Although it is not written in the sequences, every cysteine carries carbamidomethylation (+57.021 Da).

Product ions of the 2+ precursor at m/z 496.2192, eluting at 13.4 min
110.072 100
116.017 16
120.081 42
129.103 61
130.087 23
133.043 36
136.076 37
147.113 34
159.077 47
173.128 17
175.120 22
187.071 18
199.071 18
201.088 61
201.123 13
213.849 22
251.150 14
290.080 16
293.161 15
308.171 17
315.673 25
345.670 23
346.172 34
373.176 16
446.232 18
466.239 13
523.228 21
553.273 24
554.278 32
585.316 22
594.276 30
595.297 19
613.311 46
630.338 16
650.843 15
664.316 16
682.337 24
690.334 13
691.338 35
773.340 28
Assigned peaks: b3 (308.171), b5 (466.239), b6 (613.311), b7 (773.340), y2-H2O (201.088), b6-H2O (595.297), a6 (585.316), immonium H (110.072), immonium F (120.081), immonium C(cam) (133.043)
Assignment: VAHTGFCEA
Match probability: 0.95
Modified residues: only the fixed ones
Error: +0.9 ppm
Share of listed intensity explained: 35%
Cleavages seen: 4 of 8
Cleavage: one end was not made by the enzyme

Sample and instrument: The sample was prepared from Danio rerio. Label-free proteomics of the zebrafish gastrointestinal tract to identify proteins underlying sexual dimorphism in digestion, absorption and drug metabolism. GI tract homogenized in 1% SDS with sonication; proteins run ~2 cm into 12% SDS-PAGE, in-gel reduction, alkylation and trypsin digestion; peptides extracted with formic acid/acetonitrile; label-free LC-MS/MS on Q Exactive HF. Sample conditions: material: gastrointestinal tract. Peptides were generated by digestion with trypsin. Spectra were acquired by HCD fragmentation; the instrument was Q Exactive HF.